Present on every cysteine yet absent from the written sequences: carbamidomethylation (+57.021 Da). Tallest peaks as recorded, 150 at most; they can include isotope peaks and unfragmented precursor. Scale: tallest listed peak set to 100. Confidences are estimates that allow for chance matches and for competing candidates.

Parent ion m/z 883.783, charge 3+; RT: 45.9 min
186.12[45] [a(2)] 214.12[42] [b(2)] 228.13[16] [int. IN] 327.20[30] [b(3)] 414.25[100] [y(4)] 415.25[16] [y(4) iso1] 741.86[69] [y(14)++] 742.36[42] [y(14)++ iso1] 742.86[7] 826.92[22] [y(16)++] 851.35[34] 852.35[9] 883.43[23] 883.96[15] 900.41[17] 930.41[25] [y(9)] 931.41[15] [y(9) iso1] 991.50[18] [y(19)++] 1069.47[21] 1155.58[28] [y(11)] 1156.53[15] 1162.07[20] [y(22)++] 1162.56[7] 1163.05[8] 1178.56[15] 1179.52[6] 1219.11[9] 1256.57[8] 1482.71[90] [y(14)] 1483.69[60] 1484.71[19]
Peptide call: NVINVQTDLGIPETPKPSCGDPAAR [0.90]
Formula: C112H185N33O39S
Calculated monoisotopic mass: 2648.3228 Da
Bonds covered: 8 of 24
Order not fixed by the main ion series: N1-V2, N4-Q6, T7-L9, G10-I11, P12-T14, P15-K16, P17-D21, P22-R25

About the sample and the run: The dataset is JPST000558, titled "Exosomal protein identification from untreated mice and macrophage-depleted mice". organism=Mus musculus. Digest: trypsin. Instrument for these spectra: Q Exactive.